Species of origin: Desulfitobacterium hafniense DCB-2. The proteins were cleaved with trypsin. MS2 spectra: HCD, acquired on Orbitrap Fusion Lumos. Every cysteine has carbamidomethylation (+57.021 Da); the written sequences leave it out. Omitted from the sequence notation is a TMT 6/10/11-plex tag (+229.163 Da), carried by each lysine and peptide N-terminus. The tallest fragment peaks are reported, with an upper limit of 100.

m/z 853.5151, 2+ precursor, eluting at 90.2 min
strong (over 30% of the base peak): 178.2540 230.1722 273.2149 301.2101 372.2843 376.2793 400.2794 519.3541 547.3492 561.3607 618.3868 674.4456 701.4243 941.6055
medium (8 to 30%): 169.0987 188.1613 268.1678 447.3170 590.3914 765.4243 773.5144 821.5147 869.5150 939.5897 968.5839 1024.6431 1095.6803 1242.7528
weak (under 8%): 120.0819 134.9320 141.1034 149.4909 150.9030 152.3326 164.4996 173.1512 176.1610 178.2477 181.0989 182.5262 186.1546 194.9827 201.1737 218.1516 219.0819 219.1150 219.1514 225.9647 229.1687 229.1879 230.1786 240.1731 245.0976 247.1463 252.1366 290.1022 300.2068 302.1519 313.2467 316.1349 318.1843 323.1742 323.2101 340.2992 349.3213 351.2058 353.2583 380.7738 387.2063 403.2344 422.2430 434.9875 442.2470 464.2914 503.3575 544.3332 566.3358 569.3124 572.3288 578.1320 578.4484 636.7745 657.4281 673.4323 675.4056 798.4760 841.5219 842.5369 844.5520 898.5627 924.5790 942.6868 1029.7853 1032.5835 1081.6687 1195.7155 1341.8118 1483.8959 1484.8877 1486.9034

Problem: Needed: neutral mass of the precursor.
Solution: 1705.016 Da [(m/z − 1.00728) × 2].

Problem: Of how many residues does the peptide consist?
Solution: It contains 12 residues.

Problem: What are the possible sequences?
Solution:
- AVFAM(ox)PAVINAK - near certain

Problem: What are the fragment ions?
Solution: imm F 120.0819 | PA-CO internal 141.1034 | PA internal 169.0987 | AM(ox) internal 219.0819 | FA internal 219.1150 | VF-CO internal 219.1514 | cleaved tag 230.1722 | M(ox)P internal 245.0976 | VF internal 247.1463 | PAV internal 268.1678 | a1 273.2149 | b1 301.2101 | AM(ox)P internal 316.1349 | VFA internal 318.1843 | a2 372.2843 | y1 376.2793 | b2 400.2794 | y2 447.3170 | a3 519.3541 | y3-NH3 544.3332 | b3 547.3492 | y3 561.3607 | PAVINA internal 566.3358 | a4 590.3914 | b4 618.3868 | y4 674.4456 | b5-CH4SO 701.4243 | b5 765.4243 | y5 773.5144 | b6-CH4SO 798.4760 | precursor-CH4SO++ 821.5147 | y6 844.5520 | b7-CH4SO 869.5150 | y7-NH3 924.5790 | y7 941.6055 | b8-CH4SO 968.5839 | y8-CH4SO 1024.6431 | b8 1032.5835 | b9-CH4SO 1081.6687 | y9-CH4SO 1095.6803 | b10-CH4SO 1195.7155 | y10-CH4SO 1242.7528

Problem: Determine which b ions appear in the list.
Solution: b1, b2, b3, b4, b5 and b8.

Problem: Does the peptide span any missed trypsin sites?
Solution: No site was missed.